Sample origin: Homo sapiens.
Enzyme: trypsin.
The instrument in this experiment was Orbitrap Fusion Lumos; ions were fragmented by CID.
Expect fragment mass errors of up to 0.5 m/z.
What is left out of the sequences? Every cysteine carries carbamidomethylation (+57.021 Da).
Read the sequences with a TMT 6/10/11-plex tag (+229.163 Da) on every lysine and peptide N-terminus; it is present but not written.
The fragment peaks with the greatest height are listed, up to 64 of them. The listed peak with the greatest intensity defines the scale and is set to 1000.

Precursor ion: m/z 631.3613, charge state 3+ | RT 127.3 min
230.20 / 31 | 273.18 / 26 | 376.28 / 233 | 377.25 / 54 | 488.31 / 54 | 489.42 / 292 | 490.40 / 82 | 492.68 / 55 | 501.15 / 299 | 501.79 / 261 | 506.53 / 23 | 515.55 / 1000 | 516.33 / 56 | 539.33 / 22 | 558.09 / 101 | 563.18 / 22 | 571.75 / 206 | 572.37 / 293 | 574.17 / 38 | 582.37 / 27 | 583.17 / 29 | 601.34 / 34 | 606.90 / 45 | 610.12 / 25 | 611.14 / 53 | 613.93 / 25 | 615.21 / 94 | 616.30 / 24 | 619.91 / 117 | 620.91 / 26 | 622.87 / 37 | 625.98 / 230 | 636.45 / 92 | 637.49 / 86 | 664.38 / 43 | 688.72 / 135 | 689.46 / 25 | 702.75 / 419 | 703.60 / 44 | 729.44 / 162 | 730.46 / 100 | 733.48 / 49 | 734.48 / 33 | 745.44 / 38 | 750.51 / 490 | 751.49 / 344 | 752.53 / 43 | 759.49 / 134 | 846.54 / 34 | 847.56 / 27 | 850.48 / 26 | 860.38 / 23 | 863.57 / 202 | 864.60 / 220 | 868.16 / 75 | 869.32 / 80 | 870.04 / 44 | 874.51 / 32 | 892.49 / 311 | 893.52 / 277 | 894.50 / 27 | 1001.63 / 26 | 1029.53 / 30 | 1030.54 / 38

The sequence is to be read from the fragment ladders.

The precursor m/z of 631.3613 at charge 3+ translates to a neutral mass of 1891.062 Da.

From the C-terminus, the y series, with water plus one proton (19.018) as its origin:
y1 376.28: +357.26 = K(+229.16)
y2 489.42: +113.14 = L/I
y3 636.45: +147.03 = F
y4 750.51: +114.06 = N
y5 863.57: +113.06 = L/I
MH+ - last y ion: 1028.50 = a gap (residues unknown)

With a proton (1.007) as the starting point, the b ladder from the N-terminus reads:
b2 488.31: +487.30 = possibly E + E, after taking off the terminal +229.16
b3 601.34: +113.03 = L/I
b4 729.44: +128.10 = Q
b5 892.49: +163.05 = Y
b6 1029.53: +137.04 = H

Reading, N- to C-terminus: [487.30 Da]LQYHLNFLK (unresolved stretches are given as masses). L is written for L/I.

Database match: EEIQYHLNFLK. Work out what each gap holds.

487.30 Da is (+229.16)-EE, whose residues add up to 487.248.
Total: 1891.061 Da calculated, 1891.062 Da from the precursor.

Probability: 0.99
Interpreted peaks: 376.28: y1; 377.25: y1 iso1; 488.31: b2; 489.42: y2; 490.40: y2 iso1; 501.15: y6++; 515.55: b6++; 571.75: b7++; 582.37: y7++; 601.34: b3; 619.91: b8-H2O++; 636.45: y3; 702.75: b9++ or y9++; 729.44: b4; 730.46: b4 iso1; 733.48: y4-NH3; 750.51: y4; 846.54: y5-NH3; 863.57: y5; 874.51: b5-H2O; 892.49: b5; 1029.53: b6